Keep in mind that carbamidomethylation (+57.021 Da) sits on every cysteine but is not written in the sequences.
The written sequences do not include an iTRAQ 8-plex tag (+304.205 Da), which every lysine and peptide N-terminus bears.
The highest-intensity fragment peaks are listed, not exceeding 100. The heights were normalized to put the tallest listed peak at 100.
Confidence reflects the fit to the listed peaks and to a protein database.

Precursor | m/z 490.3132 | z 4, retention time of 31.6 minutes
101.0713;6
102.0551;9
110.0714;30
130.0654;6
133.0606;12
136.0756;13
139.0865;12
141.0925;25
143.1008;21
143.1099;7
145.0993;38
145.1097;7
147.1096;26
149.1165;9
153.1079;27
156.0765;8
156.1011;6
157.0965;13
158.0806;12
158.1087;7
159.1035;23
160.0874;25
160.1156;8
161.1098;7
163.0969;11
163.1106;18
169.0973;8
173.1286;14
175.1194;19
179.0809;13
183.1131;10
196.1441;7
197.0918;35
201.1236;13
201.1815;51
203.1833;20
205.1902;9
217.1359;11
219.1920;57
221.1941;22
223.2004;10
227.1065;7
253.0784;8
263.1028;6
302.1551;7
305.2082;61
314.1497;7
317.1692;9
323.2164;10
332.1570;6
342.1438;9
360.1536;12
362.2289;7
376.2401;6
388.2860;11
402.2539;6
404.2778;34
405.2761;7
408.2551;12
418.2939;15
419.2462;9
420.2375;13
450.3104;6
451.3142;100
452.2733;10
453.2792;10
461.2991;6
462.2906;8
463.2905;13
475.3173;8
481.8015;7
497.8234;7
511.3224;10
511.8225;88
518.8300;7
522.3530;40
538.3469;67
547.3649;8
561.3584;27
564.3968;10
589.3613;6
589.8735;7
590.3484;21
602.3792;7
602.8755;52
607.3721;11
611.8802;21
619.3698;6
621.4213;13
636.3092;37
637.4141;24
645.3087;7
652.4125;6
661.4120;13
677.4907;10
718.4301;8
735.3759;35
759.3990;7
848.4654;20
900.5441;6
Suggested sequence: VADKVTVVSK (secure, 99%)
PTMs: only the fixed ones
Elemental formula: C67[13C]21H156N21[15N]3O24
Theoretical neutral mass: 1957.2340 Da
Bonds covered: 8 of 9
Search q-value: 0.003
Neutral mass: 1957.224 Da
Peptide ends: one end was not made by the enzyme
Peak annotations:
305.2082: whole tag
404.2778: b1+
451.3142: y1+
475.3173: b2+
511.8225: b4++
538.3469: y2+
561.3584: b5++
602.8755: b6-H2O++
611.8802: b6++
619.3698: internal ADK
637.4141: y3+
652.4125: b7-H2O++
661.4120: b7++
718.4301: internal ADKV

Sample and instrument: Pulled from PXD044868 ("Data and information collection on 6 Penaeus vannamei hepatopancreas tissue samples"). Sample: Penaeus vannamei. The sample: material: hepatopancreas; treatment: white spot syndrome virus infection; time: 12 h post infection. The peptides result from digestion with trypsin. These spectra were measured on Q Exactive HF.